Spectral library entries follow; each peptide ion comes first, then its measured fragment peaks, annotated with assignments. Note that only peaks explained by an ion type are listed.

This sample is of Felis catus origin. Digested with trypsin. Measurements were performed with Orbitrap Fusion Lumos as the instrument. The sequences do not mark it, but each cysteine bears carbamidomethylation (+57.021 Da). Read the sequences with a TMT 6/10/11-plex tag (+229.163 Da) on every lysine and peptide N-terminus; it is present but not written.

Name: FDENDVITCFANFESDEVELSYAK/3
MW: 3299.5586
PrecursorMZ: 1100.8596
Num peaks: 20
120.080 27 Imm-F
230.170 16 whole tag
262.086 12 TC internal
262.118 10 NF internal
277.118 11 FE internal
376.275 38 y1
447.312 45 y2
610.376 35 y3
697.407 68 y4
735.349 14 b4
810.489 34 y5
850.375 100 b5
939.529 34 y6
949.442 83 b6
1038.604 15 y7
1062.526 61 b7
1145.563 20 b8-H2O
1163.575 20 b8
1369.690 16 y10
1470.676 11 b10
Probability: 0.99

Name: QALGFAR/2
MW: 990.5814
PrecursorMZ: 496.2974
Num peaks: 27
112.086 4 Imm-R-NH3
120.080 11 Imm-F
157.108 2 y1-H2O
158.092 9 y1-NH3
175.118 29 y1
229.129 9 y2-NH3
230.169 100 whole tag
330.233 6 a1
358.228 14 b1
376.195 3 y3-NH3
393.223 2 y3
401.270 3 a2
429.264 15 b2
433.216 3 y4-NH3
450.243 4 y4
487.290 6 p-H2O++
487.783 4 p-NH3++
514.352 2 a3
542.348 13 b3
546.302 2 y5-NH3
563.328 5 y5
599.368 39 b4
634.365 19 y6
718.441 12 a5
746.435 26 b5
789.473 2 a6
817.469 12 b6
Probability: 0.99